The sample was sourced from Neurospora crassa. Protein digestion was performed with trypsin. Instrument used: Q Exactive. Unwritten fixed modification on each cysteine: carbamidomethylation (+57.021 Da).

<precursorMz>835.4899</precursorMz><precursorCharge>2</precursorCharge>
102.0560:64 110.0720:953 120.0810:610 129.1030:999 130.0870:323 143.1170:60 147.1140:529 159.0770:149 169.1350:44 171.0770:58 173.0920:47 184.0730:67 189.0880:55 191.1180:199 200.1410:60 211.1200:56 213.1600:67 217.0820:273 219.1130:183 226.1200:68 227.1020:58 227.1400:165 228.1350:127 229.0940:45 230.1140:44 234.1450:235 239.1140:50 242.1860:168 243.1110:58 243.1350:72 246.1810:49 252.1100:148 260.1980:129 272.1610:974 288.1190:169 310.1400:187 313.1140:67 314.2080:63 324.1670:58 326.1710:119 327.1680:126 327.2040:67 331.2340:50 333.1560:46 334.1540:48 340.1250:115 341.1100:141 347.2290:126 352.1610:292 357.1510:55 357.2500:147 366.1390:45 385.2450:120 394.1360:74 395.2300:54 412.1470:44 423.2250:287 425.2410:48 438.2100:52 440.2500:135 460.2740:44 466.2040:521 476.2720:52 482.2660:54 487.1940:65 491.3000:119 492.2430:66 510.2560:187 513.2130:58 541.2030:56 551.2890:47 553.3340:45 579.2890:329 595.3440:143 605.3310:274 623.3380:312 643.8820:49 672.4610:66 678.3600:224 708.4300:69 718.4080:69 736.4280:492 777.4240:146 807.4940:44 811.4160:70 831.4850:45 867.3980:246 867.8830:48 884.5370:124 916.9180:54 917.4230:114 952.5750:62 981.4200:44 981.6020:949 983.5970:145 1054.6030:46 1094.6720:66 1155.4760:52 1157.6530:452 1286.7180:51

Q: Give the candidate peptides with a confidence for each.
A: TGLIKPQTLIEELSK 99%

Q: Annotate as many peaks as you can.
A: y_1-H2O = 129.1030, b_3 = 272.1610, y_1 = 147.1140, y_10 = 1157.6530, y_1-NH3 = 130.0870, y_2 = 234.1450, b_2 = 159.0770, a_4 = 357.2500, y_3 = 347.2290, b_4 = 385.2450, y_6 = 718.4080, immonium E = 102.0560, b_9 = 952.5750, y_4 = 476.2720, y_7 = 831.4850

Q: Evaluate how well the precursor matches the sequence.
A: Since the calculated m/z is 835.4904, the error works out to -0.6 ppm.